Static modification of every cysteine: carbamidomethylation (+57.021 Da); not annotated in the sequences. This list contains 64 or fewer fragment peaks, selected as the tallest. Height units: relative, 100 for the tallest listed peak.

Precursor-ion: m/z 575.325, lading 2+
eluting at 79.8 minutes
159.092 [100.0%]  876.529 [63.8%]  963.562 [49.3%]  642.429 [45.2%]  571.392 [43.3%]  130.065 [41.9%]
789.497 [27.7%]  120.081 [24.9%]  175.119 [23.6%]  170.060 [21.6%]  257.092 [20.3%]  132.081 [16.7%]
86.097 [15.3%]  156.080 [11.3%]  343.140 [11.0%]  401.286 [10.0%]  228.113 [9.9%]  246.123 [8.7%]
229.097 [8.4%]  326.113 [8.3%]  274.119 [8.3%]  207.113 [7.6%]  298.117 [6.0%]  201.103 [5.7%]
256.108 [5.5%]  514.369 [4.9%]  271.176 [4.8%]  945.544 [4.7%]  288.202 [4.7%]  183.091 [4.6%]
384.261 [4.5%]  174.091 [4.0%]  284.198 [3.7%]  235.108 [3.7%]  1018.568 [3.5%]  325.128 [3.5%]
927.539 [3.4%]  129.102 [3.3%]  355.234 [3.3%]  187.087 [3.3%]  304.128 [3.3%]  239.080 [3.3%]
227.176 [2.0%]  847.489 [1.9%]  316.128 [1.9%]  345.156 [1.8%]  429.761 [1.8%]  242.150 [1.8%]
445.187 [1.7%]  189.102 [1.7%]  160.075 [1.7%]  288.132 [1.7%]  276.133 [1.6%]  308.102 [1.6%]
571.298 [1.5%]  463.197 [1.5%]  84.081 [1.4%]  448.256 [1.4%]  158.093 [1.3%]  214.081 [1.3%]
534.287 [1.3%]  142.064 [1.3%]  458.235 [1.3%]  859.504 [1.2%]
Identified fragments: 86.097 (imm. L/I), 120.081 (imm. F), 158.093 (y1-NH3), 159.092 (imm. W), 175.119 (y1), 207.113 (int SF-CO), 227.176 (int LL), 235.108 (int SF), 242.150 (int AGL), 246.123 (a2), 256.108 (b2-H2O), 271.176 (y2-NH3), 274.119 (b2), 276.133 (int FAG), 284.198 (int GLL), 288.202 (y2), 343.140 (b3-H2O), 355.234 (int AGLL), 384.261 (y3-NH3), 401.286 (y3), 429.761 (y8-H2O++), 514.369 (y4), 571.392 (y5), 642.429 (y6), 789.497 (y7), 859.504 (y8-NH3), 876.529 (y8), 945.544 (y9-H2O), 963.562 (y9)
Matches:
  WSSFAGLLIR 99%
Modifications: none
Elemental formula: C55H84N14O13
Matched intensity: 70%
Bonds covered: 9 of 9
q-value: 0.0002
Observed mass: 1148.635 Da
Order not fixed by the main ion series: none

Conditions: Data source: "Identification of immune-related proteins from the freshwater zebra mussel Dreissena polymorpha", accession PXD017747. The sample derives from Dreissena polymorpha. Proteins were proteolysed with trypsin. Acquired on Q Exactive HF.